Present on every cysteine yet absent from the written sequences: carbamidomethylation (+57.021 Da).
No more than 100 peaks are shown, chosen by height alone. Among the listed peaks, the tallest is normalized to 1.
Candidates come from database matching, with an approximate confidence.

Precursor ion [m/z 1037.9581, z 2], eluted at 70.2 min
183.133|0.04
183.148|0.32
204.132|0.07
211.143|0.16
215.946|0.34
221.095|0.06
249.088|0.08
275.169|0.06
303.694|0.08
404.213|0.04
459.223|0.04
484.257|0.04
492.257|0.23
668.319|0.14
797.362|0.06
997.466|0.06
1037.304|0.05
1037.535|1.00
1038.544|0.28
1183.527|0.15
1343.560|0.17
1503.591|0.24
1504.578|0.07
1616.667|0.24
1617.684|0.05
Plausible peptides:
#1 M(ox)TPILCCGESLETYEAGK (very high)
PTMs: oxidation on M1
Elemental formula: C86H139N21O32S3
Error: -2.0 ppm
Share of listed intensity explained: 49%
Organism: Streptococcus mutans
Stretches of unproven order: M1-T2, P3-I4, G8-E9, S10-L11, T13-Y14, G17-K18
Peak labels: 204.132 y2, 275.169 y3, 404.213 y4, 668.319 y6, 797.362 y7, 997.466 y9, 1183.527 y11, 1343.560 y12, 1503.591 y13, 1616.667 y14, 249.088 b2, 459.223 b4, 221.095 a2, 183.148 internal PI-CO, 211.143 internal PI, 484.257 internal PILC, 1617.684 y14 isotope

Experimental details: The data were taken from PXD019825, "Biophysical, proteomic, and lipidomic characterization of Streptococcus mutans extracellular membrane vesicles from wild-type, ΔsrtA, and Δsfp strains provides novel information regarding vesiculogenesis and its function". Material from Streptococcus mutans serotype C was analysed. Proteins were proteolysed with trypsin. The mass spectrometer was Q Exactive HF.